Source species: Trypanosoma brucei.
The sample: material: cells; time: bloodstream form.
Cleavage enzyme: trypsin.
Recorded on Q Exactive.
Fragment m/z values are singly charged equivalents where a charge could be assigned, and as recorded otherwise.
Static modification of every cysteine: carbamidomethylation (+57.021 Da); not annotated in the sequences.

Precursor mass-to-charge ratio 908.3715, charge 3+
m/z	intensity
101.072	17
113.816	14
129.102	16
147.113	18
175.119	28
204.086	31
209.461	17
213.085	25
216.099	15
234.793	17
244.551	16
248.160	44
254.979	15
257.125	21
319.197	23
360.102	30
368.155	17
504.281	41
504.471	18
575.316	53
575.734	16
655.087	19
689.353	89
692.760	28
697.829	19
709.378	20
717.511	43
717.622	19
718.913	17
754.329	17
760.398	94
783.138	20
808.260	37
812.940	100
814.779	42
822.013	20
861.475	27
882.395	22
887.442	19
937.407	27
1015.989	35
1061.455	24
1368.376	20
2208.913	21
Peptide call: NTEDGSNLLDDEDEDDDAANAGGAATK (prob. 90%)
PTMs: none | Calculated monoisotopic mass: 2722.0962 Da | Mass error: -1.3 ppm | Intensity explained: 35% | Bonds covered: 8 of 26 | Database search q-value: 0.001 | Organism: Trypanosoma brucei | Observed mass: 2722.093 Da | Residues whose order the peaks leave open: N1-T2, E3-A18, G22-A24
Identified fragments: 147.11 is y1, 248.16 is y2, 319.20 is y3, 504.28 is y6, 575.32 is y7, 689.35 is y8, 760.40 is y9, 216.10 is b2, 129.10 is y1-H2O, 257.13 is internal AAN, 360.10 is internal DDE